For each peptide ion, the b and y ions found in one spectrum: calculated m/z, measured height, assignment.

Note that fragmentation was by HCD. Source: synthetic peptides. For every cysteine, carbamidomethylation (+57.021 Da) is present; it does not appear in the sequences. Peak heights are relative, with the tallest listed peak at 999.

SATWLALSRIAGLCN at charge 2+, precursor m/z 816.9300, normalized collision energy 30
133.061 60 y1
159.076 40 b2
260.124 90 b3
293.091 999 y2
406.175 60 y3
446.203 90 b4
463.197 100 y4
534.234 90 y5
559.287 60 b5
614.346 10 b12++
630.325 60 b6
647.318 30 y6
687.372 10 y12++
743.409 20 b7
803.419 130 y7
890.451 320 y8
986.542 200 b9
1003.535 310 y9
1074.572 619 y10
1099.626 170 b10
1170.663 500 b11
1187.656 250 y11
1227.684 150 b12
1340.769 370 b13
1373.736 40 y12

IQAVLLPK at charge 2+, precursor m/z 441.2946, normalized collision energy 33
147.113 80 y1
242.150 210 b2
244.166 999 y2
285.205 50 y5++
313.187 80 b3
357.250 180 y3
412.255 140 b4
470.334 90 y4
525.340 60 b5
569.402 70 y5
640.439 340 y6
768.498 130 y7

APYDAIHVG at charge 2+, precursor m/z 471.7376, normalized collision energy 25
169.097 160 b2
175.108 40 y2
312.167 90 y3
332.160 30 b3
384.687 180 b7++
387.693 70 y7++
425.251 40 y4
434.222 60 b8++
436.219 999 y8++
447.187 30 b4
496.288 60 y5
611.315 150 y6
631.309 30 b6
768.367 60 b7
774.378 340 y7
871.431 60 y8

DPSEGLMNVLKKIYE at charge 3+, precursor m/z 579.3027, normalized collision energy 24
148.060 40 y1
213.087 260 b2
300.119 120 b3
311.124 70 y2
397.245 10 y6++
429.162 120 b4
486.183 20 b5
503.800 40 y8++
552.303 20 y4
569.320 160 y9++
599.267 30 b6
625.862 70 y10++
654.373 999 y11++
680.398 40 y5
713.392 10 b13++
718.895 410 y12++
730.308 10 b7
762.411 939 y13++
793.482 40 y6
794.924 20 b14++
810.937 30 y14++
844.351 30 b8
943.419 20 b9

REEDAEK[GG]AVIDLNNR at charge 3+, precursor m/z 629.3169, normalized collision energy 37
175.119 140 y1
286.151 30 b2
289.162 50 y2
403.205 100 y3
415.194 80 b3
486.723 50 b7++
516.289 889 y4
522.241 30 b8++
530.221 699 b4
601.258 280 b5
631.316 749 y5
730.300 889 b6
744.400 999 y6
843.468 539 y7
914.505 410 y8
972.438 100 b7
1043.475 80 b8
1142.544 20 b9
1156.643 20 y9

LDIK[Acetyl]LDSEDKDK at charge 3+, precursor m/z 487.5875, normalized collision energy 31
147.113 240 y1
195.621 20 y3++
229.118 559 b2
262.140 200 y2
342.202 40 b3
361.172 190 y6++
390.235 200 y3
418.685 80 y7++
475.227 150 y8++
505.262 230 y4
512.308 200 b4
560.280 999 y9++
616.822 569 y10++
634.304 120 y5
674.336 679 y11++
721.336 500 y6
836.363 879 y7
949.447 999 y8
1119.553 340 y9